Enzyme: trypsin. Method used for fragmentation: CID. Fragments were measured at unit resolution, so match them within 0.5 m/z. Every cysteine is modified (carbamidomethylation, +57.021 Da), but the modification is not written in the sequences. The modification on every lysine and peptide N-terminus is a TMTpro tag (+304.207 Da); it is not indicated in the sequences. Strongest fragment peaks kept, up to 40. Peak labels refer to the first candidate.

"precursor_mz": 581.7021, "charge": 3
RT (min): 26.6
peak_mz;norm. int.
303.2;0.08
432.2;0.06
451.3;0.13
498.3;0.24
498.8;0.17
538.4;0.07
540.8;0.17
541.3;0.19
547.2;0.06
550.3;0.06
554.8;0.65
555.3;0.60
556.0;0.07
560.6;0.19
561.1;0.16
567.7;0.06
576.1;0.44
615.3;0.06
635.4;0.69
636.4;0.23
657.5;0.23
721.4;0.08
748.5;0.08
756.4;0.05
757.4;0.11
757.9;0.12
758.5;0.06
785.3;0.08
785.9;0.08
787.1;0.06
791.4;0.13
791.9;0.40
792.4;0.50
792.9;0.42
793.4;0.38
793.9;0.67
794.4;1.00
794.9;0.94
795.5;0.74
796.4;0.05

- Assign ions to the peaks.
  [(635.4, "y3"), (554.8, "b5++"), (576.1, "precursor-H2O+++"), (498.3, "b4++"), (636.4, "y3 isotope"), (451.3, "y1"), (748.5, "y4"), (538.4, "y2")]

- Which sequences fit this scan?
  1) KSGNLPSK | confident